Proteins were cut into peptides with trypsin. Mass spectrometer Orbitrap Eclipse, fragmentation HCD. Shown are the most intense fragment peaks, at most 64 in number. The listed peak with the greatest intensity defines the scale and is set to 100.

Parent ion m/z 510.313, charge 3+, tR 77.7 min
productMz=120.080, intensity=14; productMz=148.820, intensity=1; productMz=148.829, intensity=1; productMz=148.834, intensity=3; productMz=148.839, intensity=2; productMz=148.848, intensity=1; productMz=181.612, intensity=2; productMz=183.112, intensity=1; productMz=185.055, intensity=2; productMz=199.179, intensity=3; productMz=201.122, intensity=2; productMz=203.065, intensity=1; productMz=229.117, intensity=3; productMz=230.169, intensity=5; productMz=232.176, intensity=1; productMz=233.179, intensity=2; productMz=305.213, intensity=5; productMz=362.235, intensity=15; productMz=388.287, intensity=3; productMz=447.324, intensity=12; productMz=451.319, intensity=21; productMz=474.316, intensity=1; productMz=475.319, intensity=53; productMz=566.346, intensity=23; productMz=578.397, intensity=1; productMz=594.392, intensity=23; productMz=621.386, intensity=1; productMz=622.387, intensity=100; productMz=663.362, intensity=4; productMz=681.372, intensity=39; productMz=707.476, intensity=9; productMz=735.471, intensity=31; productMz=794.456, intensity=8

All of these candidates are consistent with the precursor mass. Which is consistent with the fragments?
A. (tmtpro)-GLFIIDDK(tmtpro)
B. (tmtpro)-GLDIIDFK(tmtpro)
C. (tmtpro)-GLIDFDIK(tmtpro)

(tmtpro)-GLFIIDDK(tmtpro), labeled A. Number of matched b and y ions: 8 for A, 3 for B and 3 for C.

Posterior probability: 99%
Identified fragments:
imm(F): 120.080
internal ID-CO: 201.122
internal ID: 229.117
tag ion: 305.213
b1: 362.235
a2: 447.324
y1: 451.319
b2: 475.319
y2: 566.346
a3: 594.392
b3: 622.387
y3-H2O: 663.362
y3: 681.372
a4: 707.476
b4: 735.471
y4: 794.456